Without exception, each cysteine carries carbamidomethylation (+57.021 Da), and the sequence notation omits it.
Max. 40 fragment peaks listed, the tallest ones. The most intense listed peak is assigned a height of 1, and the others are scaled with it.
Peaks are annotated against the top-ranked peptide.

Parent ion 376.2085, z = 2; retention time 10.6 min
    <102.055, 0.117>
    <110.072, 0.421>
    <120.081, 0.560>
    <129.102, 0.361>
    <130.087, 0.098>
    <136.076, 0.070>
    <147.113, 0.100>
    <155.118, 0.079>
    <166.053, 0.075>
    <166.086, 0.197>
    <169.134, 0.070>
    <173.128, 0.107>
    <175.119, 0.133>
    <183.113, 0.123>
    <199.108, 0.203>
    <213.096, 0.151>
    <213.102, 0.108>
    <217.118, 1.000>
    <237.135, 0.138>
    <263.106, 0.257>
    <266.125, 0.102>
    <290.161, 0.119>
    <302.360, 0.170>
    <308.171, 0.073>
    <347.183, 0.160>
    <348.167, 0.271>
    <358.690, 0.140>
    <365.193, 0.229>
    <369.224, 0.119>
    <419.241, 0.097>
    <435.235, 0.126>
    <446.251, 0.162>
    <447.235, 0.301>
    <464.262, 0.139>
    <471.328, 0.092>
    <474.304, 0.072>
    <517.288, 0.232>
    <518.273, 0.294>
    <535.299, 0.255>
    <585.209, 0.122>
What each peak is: 217.118 y2 +PT | 365.193 b3 +QVH | 464.262 b4 +V | 535.299 b5 +A | 102.055 y1-H2O | 199.108 y2-H2O | 347.183 b3-H2O | 348.167 b3-NH3 | 446.251 b4-H2O | 447.235 b4-NH3 | 517.288 b5-H2O | 518.273 b5-NH3 | 308.171 b6-NH3 2+ | 237.135 internal VH | 110.072 imm H
Candidate: QVHVAPT
Estimated confidence: 0.90
Mods: none
Monoisotopic mass: 750.4024 Da
Mass error: +0.0 ppm
Matched intensity: 52%
Bond coverage: 3 of 6
Neutral mass: 750.402 Da
Specificity: one end was not made by the enzyme

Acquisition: Organism: Legionella pneumophila. Sucrose gradient membrane fractionation into 12 fractions, optional 8 M urea extraction, SDS-PAGE, in-gel trypsin/chymotrypsin digestion; Easy-nLC 1200 reversed phase 57 or 87 min gradient, Q Exactive HF data-dependent HCD. Protein digestion was performed with trypsin. The peptide ions were fragmented by HCD.